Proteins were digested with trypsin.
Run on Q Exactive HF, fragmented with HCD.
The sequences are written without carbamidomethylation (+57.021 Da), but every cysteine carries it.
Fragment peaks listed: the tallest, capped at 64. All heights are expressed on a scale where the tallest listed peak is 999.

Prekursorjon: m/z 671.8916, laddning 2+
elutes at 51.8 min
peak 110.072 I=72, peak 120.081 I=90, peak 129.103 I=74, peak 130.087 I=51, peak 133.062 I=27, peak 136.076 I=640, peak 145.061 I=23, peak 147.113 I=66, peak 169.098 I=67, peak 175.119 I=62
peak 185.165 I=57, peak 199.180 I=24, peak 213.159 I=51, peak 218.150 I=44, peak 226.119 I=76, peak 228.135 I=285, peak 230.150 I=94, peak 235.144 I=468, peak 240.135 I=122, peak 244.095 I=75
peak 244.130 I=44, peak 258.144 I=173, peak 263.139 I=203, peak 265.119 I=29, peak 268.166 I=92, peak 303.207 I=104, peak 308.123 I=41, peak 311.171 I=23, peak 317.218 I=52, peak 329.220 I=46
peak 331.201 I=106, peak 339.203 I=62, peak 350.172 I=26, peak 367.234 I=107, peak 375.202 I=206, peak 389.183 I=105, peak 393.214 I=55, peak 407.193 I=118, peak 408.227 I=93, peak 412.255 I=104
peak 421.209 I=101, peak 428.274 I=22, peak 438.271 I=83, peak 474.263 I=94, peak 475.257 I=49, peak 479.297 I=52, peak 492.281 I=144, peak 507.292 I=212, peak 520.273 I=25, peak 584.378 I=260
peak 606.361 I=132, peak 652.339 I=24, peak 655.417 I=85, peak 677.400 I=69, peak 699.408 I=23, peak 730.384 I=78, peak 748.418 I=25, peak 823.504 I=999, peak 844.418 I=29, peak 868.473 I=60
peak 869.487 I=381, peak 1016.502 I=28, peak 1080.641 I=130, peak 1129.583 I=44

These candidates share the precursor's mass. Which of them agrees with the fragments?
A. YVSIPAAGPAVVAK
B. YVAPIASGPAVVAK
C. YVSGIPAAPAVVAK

C

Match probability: 0.99
Marked peaks:
  129.103 y1-H2O
  130.087 y1-NH3
  136.076 immonium Y
  145.061 internal SG
  147.113 y1
  169.098 internal PA
  218.150 y2
  226.119 internal VSG-H2O
  235.144 a2
  240.135 internal PAA
  244.130 internal VSG
  258.144 internal SGI
  263.139 b2
  268.166 internal GIP
  311.171 internal AAPA
  317.218 y3
  339.203 internal GIPA
  350.172 b3
  367.234 internal PAVV
  389.183 b4-H2O
  407.193 b4
  408.227 internal PAAPA
  412.255 y9++
  438.271 internal PAVVA
  492.281 a5
  507.292 internal PAAPAV
  520.273 b5
  584.378 y6
  655.417 y7
  823.504 y9
  1080.641 y12